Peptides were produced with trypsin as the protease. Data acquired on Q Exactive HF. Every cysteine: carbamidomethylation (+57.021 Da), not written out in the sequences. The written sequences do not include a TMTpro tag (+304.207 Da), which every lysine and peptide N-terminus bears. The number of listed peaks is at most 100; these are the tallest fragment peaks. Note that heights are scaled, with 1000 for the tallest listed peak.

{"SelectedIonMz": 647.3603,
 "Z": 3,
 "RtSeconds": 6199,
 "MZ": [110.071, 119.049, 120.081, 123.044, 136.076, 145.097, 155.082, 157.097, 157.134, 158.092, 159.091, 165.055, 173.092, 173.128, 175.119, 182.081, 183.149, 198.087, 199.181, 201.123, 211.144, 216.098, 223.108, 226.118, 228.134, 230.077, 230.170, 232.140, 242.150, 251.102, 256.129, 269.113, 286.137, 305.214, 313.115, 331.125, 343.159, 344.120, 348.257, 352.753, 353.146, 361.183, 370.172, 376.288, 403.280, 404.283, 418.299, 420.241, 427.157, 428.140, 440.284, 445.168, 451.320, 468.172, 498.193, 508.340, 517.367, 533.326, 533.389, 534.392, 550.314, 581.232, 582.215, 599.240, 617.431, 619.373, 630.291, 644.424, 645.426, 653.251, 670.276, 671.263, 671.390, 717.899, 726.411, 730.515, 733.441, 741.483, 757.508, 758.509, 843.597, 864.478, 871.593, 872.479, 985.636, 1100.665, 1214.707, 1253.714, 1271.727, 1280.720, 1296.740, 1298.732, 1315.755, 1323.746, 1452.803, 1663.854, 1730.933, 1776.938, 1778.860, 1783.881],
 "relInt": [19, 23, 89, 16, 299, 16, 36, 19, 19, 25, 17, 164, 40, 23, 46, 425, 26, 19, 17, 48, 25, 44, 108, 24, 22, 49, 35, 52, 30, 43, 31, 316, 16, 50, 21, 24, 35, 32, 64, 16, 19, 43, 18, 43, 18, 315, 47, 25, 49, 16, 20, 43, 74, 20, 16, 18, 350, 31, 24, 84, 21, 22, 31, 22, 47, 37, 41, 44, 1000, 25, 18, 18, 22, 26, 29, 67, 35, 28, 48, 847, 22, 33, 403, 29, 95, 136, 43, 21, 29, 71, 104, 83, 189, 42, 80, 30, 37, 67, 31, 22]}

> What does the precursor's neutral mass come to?
1939.059 Da [(m/z − 1.00728) × 3].

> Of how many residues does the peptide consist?
Residue count: 15.

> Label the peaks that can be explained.
Y immonium at 136.076, int. TA-CO at 145.097, int. TA-H2O at 155.082, int. TA at 173.092, int. LS-CO at 173.128, y1 at 182.081, int. NT-H2O at 198.087, int. LS at 201.123, int. NT at 216.098, int. IN at 228.134, int. ND at 230.077, int. LQ at 242.150, y2-H2O at 251.102, y2 at 269.113, intact tag at 305.214, int. DNT-H2O at 313.115, int. DNT at 331.125, int. IND at 343.159, int. NDN at 344.120, a1 at 376.288, b1 at 404.283, int. NDNT at 445.168, b2 at 517.367, a3 at 617.431, b3 at 645.426, a4 at 730.515, b4-NH3 at 741.483, b4 at 758.509, a5 at 843.597, b5 at 871.593, b6 at 985.636, b7 at 1100.665, b8 at 1214.707, b9-NH3 at 1298.732, b9 at 1315.755

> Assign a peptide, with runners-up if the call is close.
VLQLINDNTATALSY (confidence 99%)

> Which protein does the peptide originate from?
Hypoxia up-regulated protein 1 (Hyou1, Q63617), residues 199 to 213.

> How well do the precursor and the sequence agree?
+0.2 ppm, based on a calculated m/z of 647.3602.